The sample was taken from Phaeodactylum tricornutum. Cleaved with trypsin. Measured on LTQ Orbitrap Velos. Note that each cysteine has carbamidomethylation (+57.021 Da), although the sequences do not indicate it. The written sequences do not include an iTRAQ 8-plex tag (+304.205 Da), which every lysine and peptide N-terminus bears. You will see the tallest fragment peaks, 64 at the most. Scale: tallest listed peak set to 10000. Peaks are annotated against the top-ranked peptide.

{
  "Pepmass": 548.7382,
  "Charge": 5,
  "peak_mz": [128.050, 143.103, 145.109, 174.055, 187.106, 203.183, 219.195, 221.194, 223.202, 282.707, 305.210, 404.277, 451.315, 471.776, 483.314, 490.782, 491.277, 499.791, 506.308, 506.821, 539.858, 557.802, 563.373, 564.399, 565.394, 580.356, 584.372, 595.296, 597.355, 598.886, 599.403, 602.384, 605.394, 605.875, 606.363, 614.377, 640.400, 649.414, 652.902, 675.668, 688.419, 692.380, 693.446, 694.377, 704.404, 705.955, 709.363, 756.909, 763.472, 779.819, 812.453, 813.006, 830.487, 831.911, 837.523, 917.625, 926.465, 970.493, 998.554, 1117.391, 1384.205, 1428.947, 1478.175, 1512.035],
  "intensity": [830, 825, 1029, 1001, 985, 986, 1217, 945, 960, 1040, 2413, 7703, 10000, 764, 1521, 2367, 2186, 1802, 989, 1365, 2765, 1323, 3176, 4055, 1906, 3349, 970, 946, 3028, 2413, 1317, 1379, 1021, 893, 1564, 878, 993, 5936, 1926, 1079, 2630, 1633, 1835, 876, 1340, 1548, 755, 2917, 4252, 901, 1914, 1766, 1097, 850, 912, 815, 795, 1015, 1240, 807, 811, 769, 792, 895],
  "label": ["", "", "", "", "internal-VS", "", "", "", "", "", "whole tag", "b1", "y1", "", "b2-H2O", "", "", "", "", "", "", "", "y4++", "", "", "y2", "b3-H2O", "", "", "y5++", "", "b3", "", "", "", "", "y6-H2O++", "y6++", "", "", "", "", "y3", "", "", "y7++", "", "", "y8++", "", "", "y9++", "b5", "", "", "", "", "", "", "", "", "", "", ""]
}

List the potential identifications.
1. VPTIDVSVVDLTAKLEK: 99%

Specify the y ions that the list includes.
y1, y2, y3, y4, y5, y6, y7, y8 and y9.

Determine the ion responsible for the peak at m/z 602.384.
Peak m/z 602.384 -> b3: the first 3 residues (VPT), charge 1+.

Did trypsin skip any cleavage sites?
missed=1; after K14.